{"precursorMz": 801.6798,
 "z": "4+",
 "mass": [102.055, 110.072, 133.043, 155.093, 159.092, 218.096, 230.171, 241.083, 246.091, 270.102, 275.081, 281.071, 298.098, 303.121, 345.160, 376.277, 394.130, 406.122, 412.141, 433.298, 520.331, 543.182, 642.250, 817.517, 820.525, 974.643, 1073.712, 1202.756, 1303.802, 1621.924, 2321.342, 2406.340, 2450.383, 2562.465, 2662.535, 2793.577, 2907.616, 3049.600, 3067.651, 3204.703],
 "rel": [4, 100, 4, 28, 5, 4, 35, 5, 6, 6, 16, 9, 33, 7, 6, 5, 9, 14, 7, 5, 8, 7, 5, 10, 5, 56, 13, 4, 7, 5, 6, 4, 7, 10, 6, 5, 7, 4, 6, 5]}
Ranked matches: {"HC(+57.02)NMVLENVK(+229.16)EMWTEVPK(+229.16)SGK(+229.16)": 0.99}
Molecular formula: C132[13C]12H234N33[15N]3O39S3 | Calculated monoisotopic mass: 3202.6910 Da | Mass error: -0.3 ppm | Backbone bonds with an ion: 11 of 20 | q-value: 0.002 | Protein match: Small nuclear ribonucleoprotein Sm D2 (SNRPD2, P62316) | Location: 62-82 | Protein's organism: Homo sapiens | Order not fixed by the main ion series: H1-C2, L6-W13, P17-K18
Peak identities:
m/z 376.277: y1+
m/z 433.298: y2+
m/z 520.331: y3+
m/z 974.643: y5+
m/z 1073.712: y6+
m/z 1202.756: y7+
m/z 1303.802: y8+
m/z 2562.465: y16+
m/z 298.098: b2+
m/z 412.141: b3+
m/z 543.182: b4+
m/z 642.250: b5+
m/z 3049.600: y20-NH3+
m/z 394.130: b3-H2O+
m/z 270.102: a2+
m/z 218.096: NM-CO internal
m/z 246.091: NM internal
m/z 275.081: C(+57.02)N internal
m/z 345.160: NMV internal
m/z 406.122: C(+57.02)NM internal
m/z 102.055: imm E
m/z 110.072: imm H
m/z 133.043: imm C(cam)
m/z 159.092: imm W
m/z 230.171: whole tag

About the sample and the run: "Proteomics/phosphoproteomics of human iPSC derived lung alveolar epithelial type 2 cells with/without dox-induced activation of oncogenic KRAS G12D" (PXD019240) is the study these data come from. The sample was prepared from Homo sapiens. Digested with trypsin. What were the spectra measured on? Q Exactive HF-X. Processing: isotope clusters collapsed and converted to charge 1; other peaks left as measured.